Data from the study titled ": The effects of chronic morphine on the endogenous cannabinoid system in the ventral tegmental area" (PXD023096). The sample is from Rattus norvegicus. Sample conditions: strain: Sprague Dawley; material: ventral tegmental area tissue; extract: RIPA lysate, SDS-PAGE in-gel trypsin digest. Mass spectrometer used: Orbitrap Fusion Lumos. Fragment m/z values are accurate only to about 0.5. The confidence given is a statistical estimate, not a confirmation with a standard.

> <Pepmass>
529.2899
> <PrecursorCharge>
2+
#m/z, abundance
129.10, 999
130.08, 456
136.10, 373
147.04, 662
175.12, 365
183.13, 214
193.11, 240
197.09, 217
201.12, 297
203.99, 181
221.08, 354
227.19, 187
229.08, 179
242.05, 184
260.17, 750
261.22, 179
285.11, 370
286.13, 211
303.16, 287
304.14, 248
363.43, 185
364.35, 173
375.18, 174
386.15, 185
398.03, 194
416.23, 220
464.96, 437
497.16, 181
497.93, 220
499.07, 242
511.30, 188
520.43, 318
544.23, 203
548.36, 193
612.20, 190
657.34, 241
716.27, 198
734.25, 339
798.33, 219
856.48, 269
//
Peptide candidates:
#1 HM[Oxidation]TLLADLK: 99%
PTMs: oxidation on M2; Molecular formula: C46H80N12O14S; Monoisotopic mass: 1056.5638 Da; Protein match: 3',5'-cyclic-AMP phosphodiesterase 4A (Pde4a, P54748); Species: Rattus norvegicus; Residues the ladder does not order: H1-M2
Ions assigned: 129.10 [y1-H2O], 147.04 [y1], 242.05 [y2-H2O], 260.17 [y2], 285.11 [b2], 375.18 [y3], 386.15 [b3], 499.07 [b4], 520.43 [precursor-H2O^2+], 612.20 [b5], 798.33 [b7]